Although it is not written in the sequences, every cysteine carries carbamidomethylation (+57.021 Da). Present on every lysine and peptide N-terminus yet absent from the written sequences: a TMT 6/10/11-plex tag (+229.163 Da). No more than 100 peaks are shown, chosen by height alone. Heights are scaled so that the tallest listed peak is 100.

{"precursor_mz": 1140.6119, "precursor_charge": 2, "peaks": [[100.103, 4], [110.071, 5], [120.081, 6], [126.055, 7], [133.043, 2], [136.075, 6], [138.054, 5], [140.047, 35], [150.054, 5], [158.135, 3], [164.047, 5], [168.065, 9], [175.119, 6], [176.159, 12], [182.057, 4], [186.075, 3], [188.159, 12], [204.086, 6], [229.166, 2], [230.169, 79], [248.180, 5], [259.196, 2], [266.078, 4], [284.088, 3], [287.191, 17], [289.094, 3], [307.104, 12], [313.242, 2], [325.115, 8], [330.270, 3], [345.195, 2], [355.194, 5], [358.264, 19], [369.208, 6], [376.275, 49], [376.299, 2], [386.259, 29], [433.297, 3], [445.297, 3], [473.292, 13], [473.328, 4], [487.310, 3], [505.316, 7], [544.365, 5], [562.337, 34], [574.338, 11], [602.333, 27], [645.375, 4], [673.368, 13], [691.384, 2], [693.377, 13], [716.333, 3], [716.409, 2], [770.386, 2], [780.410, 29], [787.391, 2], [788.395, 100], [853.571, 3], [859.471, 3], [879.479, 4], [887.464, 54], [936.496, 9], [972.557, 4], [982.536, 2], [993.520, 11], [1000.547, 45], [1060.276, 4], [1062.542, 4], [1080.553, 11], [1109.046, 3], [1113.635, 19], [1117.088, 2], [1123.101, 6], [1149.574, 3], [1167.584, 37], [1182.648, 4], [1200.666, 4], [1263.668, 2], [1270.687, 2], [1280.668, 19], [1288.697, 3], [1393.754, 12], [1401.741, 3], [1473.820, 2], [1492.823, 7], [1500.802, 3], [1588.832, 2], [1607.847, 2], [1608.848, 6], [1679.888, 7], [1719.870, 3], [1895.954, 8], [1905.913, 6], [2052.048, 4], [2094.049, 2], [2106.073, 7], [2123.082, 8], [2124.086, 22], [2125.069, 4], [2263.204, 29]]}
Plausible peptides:
* GVSEADVIISSGGVSMGEK (prob. 0.99)
Mods: only the fixed ones; Elemental formula: C91[13C]8H168N22[15N]2O34S; Theoretical neutral mass: 2279.2085 Da; Error: +0.3 ppm; Share of listed intensity explained: 67%; Bonds covered: 18 of 18; Observed mass: 2279.209 Da
Peak labels:
788.395  b6
230.169  cleaved tag
887.464  b7
376.275  y1
1000.547  b8
1167.584  y10
562.337  y3
386.259  b2
780.410  y5
602.333  b4
1113.635  b9
358.264  a2
1280.668  y11
287.191  b1
673.368  b5
473.292  b3
693.377  y4
1393.754  y12
1080.553  y9
993.520  y8
574.338  a4
936.496  y7
1492.823  y13
505.316  y2
1062.542  y9-18
1200.666  b10
645.375  a5
1182.648  b10-18
879.479  y6
972.557  a8
859.471  a7
1500.802  b14
445.297  a3
1149.574  y10-18
1401.741  b13
487.310  y2-18
259.196  a1
770.386  b6-18
982.536  b8-18
1607.847  y14

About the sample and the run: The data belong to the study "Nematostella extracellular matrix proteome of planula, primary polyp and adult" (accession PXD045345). The sample was sourced from Nematostella vectensis. The sample: material: decellularized mesoglea (extracellular matrix). Protease used: trypsin. Mass spectrometer used: Q Exactive.